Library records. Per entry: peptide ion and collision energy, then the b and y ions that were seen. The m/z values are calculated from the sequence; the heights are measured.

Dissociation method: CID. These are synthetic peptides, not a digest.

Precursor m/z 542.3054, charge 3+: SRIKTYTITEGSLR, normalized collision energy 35
175.119 10 y1
243.163 2 b4 2+
244.140 3 b2
288.203 1 y2
331.677 2 y6 2+
357.224 4 b3
375.235 8 y3
388.219 2 y7 2+
425.743 6 b7 2+
432.257 42 y4
438.743 1 y8 2+
482.285 18 b8 2+
485.319 15 b4
520.275 3 y9 2+
532.809 15 b9 2+
561.299 39 y5
570.798 2 y10 2+
586.367 5 b5
597.330 10 b10 2+
625.841 3 b11 2+
662.347 100 y6
669.357 3 b12 2+
691.388 2 y12 2+
725.899 1 b13 2+
749.430 8 b6
775.431 21 y7
850.478 4 b7
876.479 8 y8
963.562 4 b8

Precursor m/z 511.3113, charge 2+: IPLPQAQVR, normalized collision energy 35
175.119 1 y1
211.144 18 b2
324.228 12 b3
349.701 45 y6 2+
402.246 2 y3
406.243 20 y7 2+
454.769 50 y8 2+
473.283 5 y4
601.342 5 y5
698.394 100 y6
811.478 18 y7
847.504 1 b8
908.531 6 y8

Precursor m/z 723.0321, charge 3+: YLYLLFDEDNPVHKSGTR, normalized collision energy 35
277.155 10 b2
343.191 2 y6 2+
420.220 2 y4
440.218 14 b3
441.251 6 y8 2+
498.273 6 y9 2+
548.315 1 y5
553.302 9 b4
555.786 3 y10 2+
620.307 9 y11 2+
666.386 15 b5
677.821 24 y12 2+
751.355 68 y13 2+
807.897 58 y14 2+
813.455 5 b6
864.439 34 y15 2+
881.495 1 y8
928.482 2 b7
946.465 100 b16 2+
996.989 1 b17 2+
1002.513 4 y17 2+
1172.551 2 b9

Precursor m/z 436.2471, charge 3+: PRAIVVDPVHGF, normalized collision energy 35
166.086 3 y1
219.645 2 b4 2+
223.108 1 y2
254.161 2 b2
269.179 19 b5 2+
278.648 50 y5 2+
318.713 53 b6 2+
325.198 4 b3
336.161 38 y6 2+
360.167 3 y3
376.227 100 b7 2+
385.695 23 y7 2+
424.753 2 b8 2+
438.282 1 b4
459.235 4 y4
537.351 79 b5
542.817 3 b10 2+
556.288 82 y5
571.327 6 b11 2+
636.419 22 b6
671.315 61 y6
751.446 15 b7
770.383 13 y7

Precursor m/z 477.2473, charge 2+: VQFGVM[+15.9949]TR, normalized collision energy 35
228.134 31 b2
276.167 2 y2
363.684 3 y6 2+
375.203 9 b3
423.202 5 y3
427.713 7 y7 2+
432.224 2 b4
522.270 3 y4
531.293 2 b5
579.292 20 y5
678.328 1 b6
726.360 100 y6

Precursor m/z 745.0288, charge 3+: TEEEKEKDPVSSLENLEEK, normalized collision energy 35
231.098 9 b2
276.155 7 y2
360.140 7 b3
373.664 2 b6 2+
405.198 4 y3
489.183 5 b4
495.225 13 b8 2+
518.282 6 y4
593.285 28 b10 2+
617.278 6 b5
622.822 52 y11 2+
632.325 20 y5
636.801 11 b11 2+
680.336 10 y12 2+
736.859 19 b13 2+
761.368 40 y6
801.381 8 b14 2+
808.904 6 y14 2+
858.402 6 b15 2+
872.952 7 y15 2+
874.452 24 y7
914.944 6 b16 2+
937.473 15 y16 2+
961.484 35 y8
979.465 26 b17 2+
989.442 42 b8
1001.994 18 y17 2+
1043.987 11 b18 2+
1048.516 100 y9
1066.516 3 y18 2+
1086.495 2 b9
1147.584 6 y10
1185.563 5 b10
1244.637 17 y11
1272.595 2 b11
1359.664 3 y12

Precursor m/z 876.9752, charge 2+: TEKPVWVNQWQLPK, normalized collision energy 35
357.250 3 y3
359.193 2 b3
456.245 1 b4
485.308 3 y4
555.314 8 b5
599.822 1 y9 2+
634.825 1 b10 2+
671.388 6 y5
697.883 8 y11 2+
698.854 2 b11 2+
741.393 9 b6
755.396 1 b12 2+
761.930 55 y12 2+
799.446 5 y6
803.922 2 b13 2+
826.451 2 y13 2+
840.461 14 b7
913.489 26 y7
954.504 2 b8
1012.557 22 y8
1082.563 4 b9
1198.637 37 y9
1268.642 4 b10
1297.705 6 y10
1394.758 100 y11
1396.701 10 b11
1509.785 31 b12
1522.853 2 y12

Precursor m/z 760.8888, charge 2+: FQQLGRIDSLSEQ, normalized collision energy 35
276.119 7 y2
363.151 13 y3
365.703 1 b6 2+
404.193 5 b3
474.243 2 y8 2+
476.235 6 y4
479.759 1 b8 2+
517.277 11 b4
559.296 4 y10 2+
563.267 12 y5
574.298 5 b5
579.817 6 b10 2+
623.325 13 y11 2+
678.294 43 y6
687.355 100 y12 2+
730.399 28 b6
791.378 8 y7
843.484 18 b7
947.479 6 y8
958.510 26 b8
1004.501 19 y9
1045.542 11 b9
1117.585 9 y10
1158.627 56 b10
1245.643 30 y11
1373.702 11 y12
1374.701 27 b12

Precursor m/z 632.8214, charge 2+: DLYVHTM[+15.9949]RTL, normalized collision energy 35
229.118 10 b2
319.171 3 y5 2+
387.700 19 y6 2+
389.251 8 y3
392.182 49 b3
437.234 22 y7 2+
491.250 13 b4
516.750 17 b8 2+
518.766 62 y8 2+
536.286 16 y4
567.274 22 b9 2+
575.308 48 y9 2+
637.334 10 y5
729.357 10 b6
774.393 100 y6
873.461 36 y7
876.392 4 b7
1036.524 8 y8

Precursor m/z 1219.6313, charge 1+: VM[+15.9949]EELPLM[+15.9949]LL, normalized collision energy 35
392.221 2 y3
602.358 100 y5
618.280 3 b5
715.442 17 y6
828.417 12 b7
844.485 3 y7
973.527 4 y8
975.453 36 b8
1088.537 61 b9

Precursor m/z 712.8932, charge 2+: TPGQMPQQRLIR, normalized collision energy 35
256.129 1 b3
288.203 6 y2
384.188 12 b4
401.287 15 y3
455.783 13 y7 2+
512.753 7 b9 2+
515.228 13 b5
521.303 12 y8 2+
557.388 6 y4
569.295 12 b10 2+
585.332 21 y9 2+
612.281 5 b6
613.843 100 y10 2+
625.837 17 b11 2+
662.369 58 y11 2+
685.447 12 y5
740.340 2 b7
813.505 1 y6
868.398 10 b8
910.558 20 y7
1024.499 40 b9
1041.599 6 y8
1137.583 8 b10
1169.657 1 y9
1226.679 2 y10
1250.667 55 b11

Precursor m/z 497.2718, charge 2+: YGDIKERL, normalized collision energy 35
221.092 14 b2
273.174 6 y4 2+
288.203 18 y2
329.716 49 y5 2+
336.119 98 b3
387.229 49 y6 2+
415.740 73 y7 2+
417.246 65 y3
431.725 49 b7 2+
449.203 10 b4
545.341 100 y4
577.298 2 b5
658.425 69 y5
706.341 8 b6
773.452 14 y6
830.473 12 y7
862.442 2 b7